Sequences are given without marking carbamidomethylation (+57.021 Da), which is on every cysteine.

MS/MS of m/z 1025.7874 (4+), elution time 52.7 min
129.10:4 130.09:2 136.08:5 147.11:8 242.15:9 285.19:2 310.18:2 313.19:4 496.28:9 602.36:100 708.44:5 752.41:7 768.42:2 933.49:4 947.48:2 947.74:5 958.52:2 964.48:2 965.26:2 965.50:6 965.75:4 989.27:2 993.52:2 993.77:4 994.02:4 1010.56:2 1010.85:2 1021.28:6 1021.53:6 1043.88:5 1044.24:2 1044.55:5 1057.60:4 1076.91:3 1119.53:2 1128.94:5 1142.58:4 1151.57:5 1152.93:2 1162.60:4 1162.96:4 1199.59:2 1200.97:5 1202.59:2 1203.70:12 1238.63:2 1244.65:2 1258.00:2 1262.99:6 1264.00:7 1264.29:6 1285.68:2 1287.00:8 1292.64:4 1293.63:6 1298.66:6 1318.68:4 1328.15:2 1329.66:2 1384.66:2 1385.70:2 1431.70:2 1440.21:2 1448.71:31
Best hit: GALAGEDTGVVTHEQFKAALRMVVDQGDPRLLLDSYVK with an M+1 precursor (probable, 90%)
Mods: none
Bond coverage: 11 of 37
Protein match: Serine/threonine-protein kinase PAK 6 (PAK6, Q9NQU5)
Location: 375-412
Taxon: Homo sapiens
Neutral mass: 4099.120 Da (M+1 peak)
Residues the ladder does not order: G1-A2, G5-E6, D7-T8, G9-V10, T12-D25, Q26-D28, P29-D34, S35-V37
Assignments: 129.10 y1-H2O, 130.09 y1-NH3, 136.08 imm(Y), 147.11 y1, 242.15 b3, 285.19 a4, 313.19 b4, 496.28 y4, 602.36 y10++, 708.44 PRLLLD internal, 752.41 y13++, 965.50 y17-H2O++, 993.52 y36++++, 993.77 y36++++ iso1, 994.02 y36++++ iso2, 1021.28 prec-NH3++++, 1021.53 prec-NH3++++ iso1, 1043.88 y27+++, 1076.91 y28+++, 1128.94 y30+++, 1200.97 y32+++, 1203.70 y10, 1262.99 y34+++, 1298.66 b25++, 1440.21 b28-NH3++, 1448.71 b28++

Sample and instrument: Sample origin: Homo sapiens. Digestion was done with trypsin. Method used for fragmentation: HCD.